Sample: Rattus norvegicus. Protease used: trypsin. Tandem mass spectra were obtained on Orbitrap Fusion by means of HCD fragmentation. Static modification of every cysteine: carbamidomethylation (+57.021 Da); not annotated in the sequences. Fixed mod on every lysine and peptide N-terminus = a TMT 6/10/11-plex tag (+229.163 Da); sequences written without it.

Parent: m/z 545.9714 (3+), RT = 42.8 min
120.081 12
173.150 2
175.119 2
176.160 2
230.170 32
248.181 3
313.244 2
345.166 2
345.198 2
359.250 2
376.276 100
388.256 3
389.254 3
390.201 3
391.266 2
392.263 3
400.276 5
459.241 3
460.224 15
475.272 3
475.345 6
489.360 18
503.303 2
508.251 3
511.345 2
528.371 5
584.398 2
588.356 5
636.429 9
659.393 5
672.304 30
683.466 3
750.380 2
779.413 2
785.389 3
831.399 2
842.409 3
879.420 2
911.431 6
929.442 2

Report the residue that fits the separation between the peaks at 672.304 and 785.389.
The residue matching the gap of 113.085 is leucine or isoleucine (L/I), residue mass 113.084.

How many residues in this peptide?
Residues: 11.

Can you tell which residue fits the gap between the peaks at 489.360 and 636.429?
It works out to 147.069, which fits phenylalanine (F) (residue mass 147.068).

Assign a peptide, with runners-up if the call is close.
DDPDLGSAFLK, 99%

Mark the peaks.
imm F at 120.081, intact tag at 230.170, b1 at 345.198, y1-NH3 at 359.250, y1 at 376.276, b2 at 460.224, y2 at 489.360, y3 at 636.429, b4 at 672.304, b5 at 785.389, b6 at 842.409, b7-H2O at 911.431, b7 at 929.442

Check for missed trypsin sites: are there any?
No missed cleavages.

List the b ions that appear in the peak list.
b1, b2, b4, b5, b6 and b7.

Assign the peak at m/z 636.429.
The identity of the m/z 636.429 peak is y3: the last 3 residues (FLK), charge 1+.